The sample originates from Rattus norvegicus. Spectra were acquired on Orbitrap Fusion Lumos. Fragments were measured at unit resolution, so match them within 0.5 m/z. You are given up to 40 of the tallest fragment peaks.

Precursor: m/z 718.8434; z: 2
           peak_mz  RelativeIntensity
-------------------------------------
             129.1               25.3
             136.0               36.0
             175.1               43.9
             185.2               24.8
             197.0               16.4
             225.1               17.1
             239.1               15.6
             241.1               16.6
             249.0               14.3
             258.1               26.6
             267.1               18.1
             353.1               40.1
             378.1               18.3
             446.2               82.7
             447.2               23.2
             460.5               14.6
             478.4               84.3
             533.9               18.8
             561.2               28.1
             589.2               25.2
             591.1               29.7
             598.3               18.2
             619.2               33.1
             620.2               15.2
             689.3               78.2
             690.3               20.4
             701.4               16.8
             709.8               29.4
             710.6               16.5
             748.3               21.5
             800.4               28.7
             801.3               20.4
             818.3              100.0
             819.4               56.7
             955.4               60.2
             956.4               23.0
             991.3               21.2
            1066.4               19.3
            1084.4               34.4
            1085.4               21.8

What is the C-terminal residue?
R, that is, arginine.

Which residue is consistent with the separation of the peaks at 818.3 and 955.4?
Delta = 137.1; match: histidine (H) (residue mass 137.1).

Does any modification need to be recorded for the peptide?
Yes. The peptide carries the following: ammonia loss on the N-terminus.

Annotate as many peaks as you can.
y1 +R 175.1, y4 +SAL 446.2, y5 +D 561.2, y6 +Q 689.3, y7 +E 818.3, y8 +H 955.4, y8^2+ 478.4, y9 +E 1084.4, b2 +(-nh3)-QI 225.1, b3 +Q 353.1, b5 +EH 619.2, b6 +E 748.3, b8 +QD 991.3, y7-18 800.4, y9-18 1066.4, y9-18^2+ 533.9, a2 197.0, precursor-18^2+ 709.8, y4 13C 447.2, b5 13C 620.2, y6 13C 690.3, y7 13C 819.4, y8 13C 956.4, y9 13C 1085.4

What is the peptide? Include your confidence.
(-nh3)-QIQEHEQDSALR
Match confidence: 99%

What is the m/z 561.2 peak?
The signal at m/z 561.2 corresponds to y5, namely the last 5 residues (DSALR), charge 1+.

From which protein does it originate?
Serine/threonine-protein kinase TAO2 (Taok2, Q9JLS3), residues 480 to 491.

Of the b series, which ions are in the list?
b2, b3, b5, b6 and b8.